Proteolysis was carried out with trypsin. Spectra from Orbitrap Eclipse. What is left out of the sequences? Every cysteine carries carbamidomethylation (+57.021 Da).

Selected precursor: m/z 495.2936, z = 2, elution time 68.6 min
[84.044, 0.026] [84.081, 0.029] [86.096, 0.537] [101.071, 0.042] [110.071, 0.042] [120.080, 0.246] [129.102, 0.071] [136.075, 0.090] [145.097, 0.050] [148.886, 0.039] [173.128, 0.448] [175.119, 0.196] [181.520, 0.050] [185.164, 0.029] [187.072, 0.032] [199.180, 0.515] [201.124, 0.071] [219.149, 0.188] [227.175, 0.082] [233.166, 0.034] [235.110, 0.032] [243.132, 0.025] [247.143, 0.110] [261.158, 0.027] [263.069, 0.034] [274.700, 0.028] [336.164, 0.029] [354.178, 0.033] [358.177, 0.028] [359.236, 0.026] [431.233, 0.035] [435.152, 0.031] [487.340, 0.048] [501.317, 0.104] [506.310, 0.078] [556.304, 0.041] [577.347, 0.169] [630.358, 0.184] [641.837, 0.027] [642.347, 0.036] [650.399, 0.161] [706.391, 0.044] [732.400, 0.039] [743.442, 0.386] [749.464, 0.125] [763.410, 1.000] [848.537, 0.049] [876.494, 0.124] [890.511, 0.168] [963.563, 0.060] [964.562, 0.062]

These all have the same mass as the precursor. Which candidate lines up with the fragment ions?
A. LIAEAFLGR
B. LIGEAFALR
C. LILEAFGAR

Best fit: B
Looking at matched b and y ions, we get 4 for A, 8 for B and 4 for C.

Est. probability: 0.99
Annotation: 84.04: immonium E-H2O; 86.10: immonium L/I; 120.08: immonium F; 175.12: y(1)+; 187.07: int GE; 199.18: a(2)+; 227.18: b(2)+; 359.24: y(3)+; 506.31: y(4)+; 577.35: y(5)+; 706.39: y(6)+; 763.41: y(7)+; 876.49: y(8)+